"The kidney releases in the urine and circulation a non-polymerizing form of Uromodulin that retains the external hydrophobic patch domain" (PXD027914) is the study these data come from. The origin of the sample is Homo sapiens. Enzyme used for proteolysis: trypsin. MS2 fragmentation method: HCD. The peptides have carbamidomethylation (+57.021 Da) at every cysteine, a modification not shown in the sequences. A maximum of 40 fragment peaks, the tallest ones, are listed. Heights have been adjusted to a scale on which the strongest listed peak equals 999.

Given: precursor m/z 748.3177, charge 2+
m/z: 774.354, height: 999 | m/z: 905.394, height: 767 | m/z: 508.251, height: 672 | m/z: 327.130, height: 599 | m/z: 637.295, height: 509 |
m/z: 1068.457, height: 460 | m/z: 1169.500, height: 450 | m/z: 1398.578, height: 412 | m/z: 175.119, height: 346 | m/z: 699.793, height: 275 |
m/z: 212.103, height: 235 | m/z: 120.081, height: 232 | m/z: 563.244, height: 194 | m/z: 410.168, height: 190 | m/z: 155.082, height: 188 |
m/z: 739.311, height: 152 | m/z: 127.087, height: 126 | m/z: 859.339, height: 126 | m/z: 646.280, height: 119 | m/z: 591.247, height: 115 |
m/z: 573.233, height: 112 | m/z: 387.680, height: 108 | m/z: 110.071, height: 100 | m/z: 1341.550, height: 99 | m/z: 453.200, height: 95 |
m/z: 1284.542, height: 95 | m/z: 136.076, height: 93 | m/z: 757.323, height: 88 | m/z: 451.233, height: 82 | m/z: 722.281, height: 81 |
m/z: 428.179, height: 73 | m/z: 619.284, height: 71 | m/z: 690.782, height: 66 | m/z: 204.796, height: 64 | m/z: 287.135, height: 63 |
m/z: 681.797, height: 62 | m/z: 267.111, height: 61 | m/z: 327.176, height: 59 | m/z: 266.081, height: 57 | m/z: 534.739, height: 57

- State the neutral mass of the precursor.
  Neutral mass: 1494.621 Da; formula: (m/z − 1.00728) × 2.

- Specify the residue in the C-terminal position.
  Arginine [R].

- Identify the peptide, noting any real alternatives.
  PGGDTYMHEGFER
P(correct): 99%

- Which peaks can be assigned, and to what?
  175.119 y1, 451.233 y3, 508.251 y4, 637.295 y5, 774.354 y6, 387.680 y6^2+, 905.394 y7, 453.200 y7^2+, 1068.457 y8, 534.739 y8^2+, 1169.500 y9, 1284.542 y10, 1341.550 y11, 1398.578 y12, 699.793 y12^2+, 155.082 b2, 212.103 b3, 327.130 b4, 428.179 b5, 591.247 b6, 722.281 b7, 859.339 b8, 287.135 y2-17, 619.284 y5-18, 757.323 y6-17, 690.782 y12-18^2+, 410.168 b5-18, 573.233 b6-18, 127.087 a2, 563.244 a6, 739.311 parent-18^2+, 267.111 internal HE, 110.071 Imm-H, 120.081 Imm-F, 136.076 Imm-Y

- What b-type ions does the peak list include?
  b2, b3, b4, b5, b6, b7 and b8.